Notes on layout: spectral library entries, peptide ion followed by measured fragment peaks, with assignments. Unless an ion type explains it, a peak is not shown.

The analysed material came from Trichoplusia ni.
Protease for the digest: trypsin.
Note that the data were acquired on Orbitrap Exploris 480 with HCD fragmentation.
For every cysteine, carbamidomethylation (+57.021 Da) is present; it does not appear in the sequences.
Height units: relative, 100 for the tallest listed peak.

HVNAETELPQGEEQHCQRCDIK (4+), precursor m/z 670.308
129.102: 11 = y(1)-H2O
198.124: 6 = internal PQ-CO
209.140: 10 = a(2)
226.119: 14 = internal PQ
237.135: 11 = b(2)
260.197: 26 = y(2)
317.652: 6 = b(6)-H2O^2
382.173: 13 = b(7)-H2O^2
412.182: 7 = internal PQGE
422.216: 12 = b(4)
551.258: 20 = b(5)
595.597: 34 = y(14)^3
634.293: 25 = b(6)-H2O
652.306: 16 = b(6)
780.338: 34 = y(12)^2
781.346: 90 = b(7)
835.857: 32 = y(13)-NH3^2
844.368: 19 = y(13)^2
884.384: 13 = y(14)-NH3^2
892.893: 100 = y(14)^2
979.448: 12 = y(7)
1116.508: 9 = y(8)
1244.570: 7 = y(9)
Reliability: 99%

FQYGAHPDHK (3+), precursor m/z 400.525
120.081: 100 = imm F
129.102: 16 = y(1)-H2O
130.086: 8 = y(1)-NH3
136.076: 10 = imm Y
147.113: 8 = y(1)
181.108: 1 = internal AH-CO
209.103: 2 = internal AH
213.087: 3 = internal PD
221.092: 4 = internal YG
253.093: 2 = internal DH
259.108: 4 = b(2)-NH3
266.124: 2 = internal GAH
266.161: 7 = y(2)-H2O
276.134: 5 = b(2)
284.172: 13 = y(2)
308.153: 3 = y(5)-H2O^2
317.159: 3 = y(5)^2
350.146: 5 = internal HPD
372.182: 3 = y(7)-H2O^2
381.187: 6 = y(7)^2
429.188: 4 = internal YGAH
453.716: 3 = y(8)-H2O^2
462.719: 5 = y(8)^2
478.203: 2 = b(4)-H2O
478.241: 8 = y(4)-H2O
496.251: 13 = y(4)
517.743: 3 = y(9)-H2O^2
518.237: 4 = y(9)-NH3^2
761.369: 5 = y(7)
Reliability: 99%

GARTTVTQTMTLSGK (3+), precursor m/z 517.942
129.066: 7 = b(2)
129.102: 21 = y(1)-H2O
130.086: 7 = y(1)-NH3
147.113: 18 = y(1)
186.124: 7 = y(2)-H2O
201.123: 6 = internal TV
204.134: 32 = y(2)
205.100: 14 = internal TM-CO
212.103: 11 = internal TQ-H2O
230.113: 20 = internal TQ
233.096: 11 = internal TM
235.130: 7 = b(5)-H2O^2
244.134: 7 = b(5)^2
284.663: 6 = b(6)-H2O^2
285.167: 9 = b(3)
291.166: 71 = y(3)
334.143: 7 = internal TMT
335.188: 8 = b(7)-H2O^2
344.192: 20 = b(7)^2
399.217: 7 = b(8)-H2O^2
404.250: 30 = y(4)
424.221: 10 = y(8)-H2O^2
449.742: 6 = b(9)-H2O^2
459.271: 8 = a(5)
469.251: 16 = b(5)-H2O
487.260: 56 = b(5)
505.298: 72 = y(5)
558.335: 46 = a(6)
586.331: 100 = b(6)
636.339: 49 = y(6)
659.385: 10 = a(7)
669.368: 36 = b(7)-H2O
687.379: 35 = b(7)
719.377: 8 = y(7)-H2O
737.386: 75 = y(7)
787.443: 9 = a(8)
815.437: 25 = b(8)
847.433: 7 = y(8)-H2O
848.421: 22 = y(8)-NH3
865.443: 14 = y(8)
898.474: 7 = b(9)-H2O
916.488: 9 = b(9)
966.492: 9 = y(9)
Reliability: 99%